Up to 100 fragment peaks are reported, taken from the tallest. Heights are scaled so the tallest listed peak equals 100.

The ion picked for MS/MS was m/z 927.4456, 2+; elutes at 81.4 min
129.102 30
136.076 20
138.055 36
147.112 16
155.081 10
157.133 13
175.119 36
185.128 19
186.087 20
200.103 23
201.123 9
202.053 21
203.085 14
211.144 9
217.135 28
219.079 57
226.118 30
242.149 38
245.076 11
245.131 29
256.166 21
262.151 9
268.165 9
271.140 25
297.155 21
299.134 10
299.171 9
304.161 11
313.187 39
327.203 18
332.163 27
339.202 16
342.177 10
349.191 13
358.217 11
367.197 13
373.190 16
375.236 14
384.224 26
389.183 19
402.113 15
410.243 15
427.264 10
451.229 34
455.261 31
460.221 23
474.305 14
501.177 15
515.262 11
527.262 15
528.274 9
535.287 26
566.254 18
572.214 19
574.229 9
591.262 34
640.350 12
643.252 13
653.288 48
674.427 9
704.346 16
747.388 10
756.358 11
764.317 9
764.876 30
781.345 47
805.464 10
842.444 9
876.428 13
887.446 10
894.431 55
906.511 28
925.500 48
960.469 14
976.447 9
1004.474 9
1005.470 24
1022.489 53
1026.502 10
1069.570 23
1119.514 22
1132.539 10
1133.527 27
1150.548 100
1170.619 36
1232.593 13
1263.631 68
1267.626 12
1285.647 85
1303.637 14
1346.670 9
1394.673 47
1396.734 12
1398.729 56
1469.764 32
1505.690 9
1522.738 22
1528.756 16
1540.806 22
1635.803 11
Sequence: AM(ox)LQMIQQLQSDFER
Estimated confidence: very high, 99%
Chemical formula: C78H128N22O26S2
Monoisotopic mass: 1852.8812 Da
Mass error: -2.4 ppm
Matched intensity: 40%
Cleavages seen: 13 of 14
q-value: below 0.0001
Precursor neutral mass: 1852.877 Da
What each peak is: b2-CH4SO 155.081; y1 175.119; b2 219.079; b3-CH4SO 268.165; y2 304.161; b3 332.163; internal-LQM 373.190; internal-M(ox)LQ 389.183; y3 451.229; b4 460.221; b5-CH4SO 527.262; y4 566.254; b5 591.262; b6-CH4SO 640.350; y5 653.288; b6 704.346; y6-NH3 764.317; y6 781.345; y7-H2O 876.428; y7 894.431; b8 960.469; y8-H2O 1004.474; y8-NH3 1005.470; y8 1022.489; y9-H2O 1132.539; y9-NH3 1133.527; y9 1150.548; y10 1263.631; y11 1394.673; y12-NH3 1505.690; y12 1522.738; y13 1635.803
Probable second peptide in the scan: LAQAAIDTYTMTVVLSR (2+, m/z 927.00): b2 185.128; y2 262.151; b3 313.187; y3 375.236; b4 384.224; b5 455.261; y4 474.305; y7 805.464; y8 906.511; y9 1069.570; y10 1170.619; y11 1285.647; y12 1398.729; y13 1469.764; y14 1540.806

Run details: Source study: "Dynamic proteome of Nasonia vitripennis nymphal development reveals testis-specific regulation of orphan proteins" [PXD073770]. The material is from Nasonia vitripennis. The proteins were cleaved with trypsin. Run on Q Exactive HF.